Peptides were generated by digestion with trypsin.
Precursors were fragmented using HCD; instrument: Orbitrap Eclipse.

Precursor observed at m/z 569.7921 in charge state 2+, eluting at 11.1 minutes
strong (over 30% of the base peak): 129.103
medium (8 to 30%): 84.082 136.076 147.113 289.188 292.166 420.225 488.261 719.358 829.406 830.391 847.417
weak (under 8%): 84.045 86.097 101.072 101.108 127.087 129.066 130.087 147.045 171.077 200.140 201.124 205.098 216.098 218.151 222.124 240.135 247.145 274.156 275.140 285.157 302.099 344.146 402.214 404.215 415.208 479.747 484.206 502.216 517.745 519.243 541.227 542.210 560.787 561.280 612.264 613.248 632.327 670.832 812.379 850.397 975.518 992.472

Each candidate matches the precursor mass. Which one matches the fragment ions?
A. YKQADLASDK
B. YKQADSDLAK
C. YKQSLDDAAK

Selected: C, YKQSLDDAAK.

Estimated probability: 99%
What each peak is: 84.05: imm(Q-NH3); 84.08: imm(K-NH3); 86.10: imm(L/I); 101.07: imm(Q); 101.11: imm(K); 129.10: y1-H2O; 130.09: y1-NH3; 136.08: imm(Y); 147.11: y1; 200.14: y2-H2O; 201.12: y2-NH3; 216.10: internal QS; 218.15: y2; 274.16: b2-H2O; 275.14: b2-NH3; 289.19: y3; 292.17: b2; 302.10: internal DDA; 344.15: internal LDD; 402.21: b3-H2O; 404.22: y4; 415.21: y8-H2O++; 420.23: b3; 479.75: y9-NH3++; 488.26: y9++; 502.22: y5-NH3; 519.24: y5; 560.79: prec-H2O++; 561.28: prec-NH3++; 632.33: y6; 719.36: y7; 829.41: y8-H2O; 830.39: y8-NH3; 847.42: y8; 850.40: b7; 975.52: y9; 992.47: b9